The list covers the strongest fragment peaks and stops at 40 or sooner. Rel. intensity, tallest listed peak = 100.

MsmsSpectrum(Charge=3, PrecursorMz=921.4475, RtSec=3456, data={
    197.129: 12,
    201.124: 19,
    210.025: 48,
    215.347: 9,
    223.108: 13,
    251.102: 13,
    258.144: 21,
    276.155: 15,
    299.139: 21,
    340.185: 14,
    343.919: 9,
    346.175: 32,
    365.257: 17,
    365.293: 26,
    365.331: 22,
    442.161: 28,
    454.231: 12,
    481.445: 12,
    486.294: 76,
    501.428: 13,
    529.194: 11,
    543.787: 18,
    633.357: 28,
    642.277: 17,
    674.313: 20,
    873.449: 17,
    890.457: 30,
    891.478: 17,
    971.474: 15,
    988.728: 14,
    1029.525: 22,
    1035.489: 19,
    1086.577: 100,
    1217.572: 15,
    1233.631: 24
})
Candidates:
1) ISYYDPDSKM[Oxidation]VTLM[Oxidation]PVQEFPIEK, probability 90%
Modified residues: oxidation on M10 and oxidation on M14; Molecular formula: C125H192N26O40S2; Monoisotopic mass: 2761.3231 Da; Error: -0.9 ppm; Bond coverage: 8 of 22; Residues whose order the peaks leave open: I1-S2, Y3-D5, P6-L13, P15-V16, Q17-E18, P20-I21, E22-K23
Assignments:
197.129	PV internal
201.124	b2+
223.108	SY-CO internal
251.102	SY internal
258.144	y2-H2O+
276.155	y2+
340.185	PIE internal
346.175	b3-H2O+
442.161	YYD internal
454.231	PVQE internal
486.294	y4+
529.194	SYYD internal
543.787	y9++
633.357	y5+
642.277	b5+
674.313	PDSKM[Oxidation]V internal
873.449	y7-NH3+
890.457	y7+
1086.577	y9+
1233.631	y10+

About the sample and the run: Source organism: Arabidopsis thaliana. Conditions of this sample: strain: Col-0; material: seedlings; time: 2 weeks old. Proteolysis: trypsin. Recorded with HCD fragmentation (instrument: Q Exactive).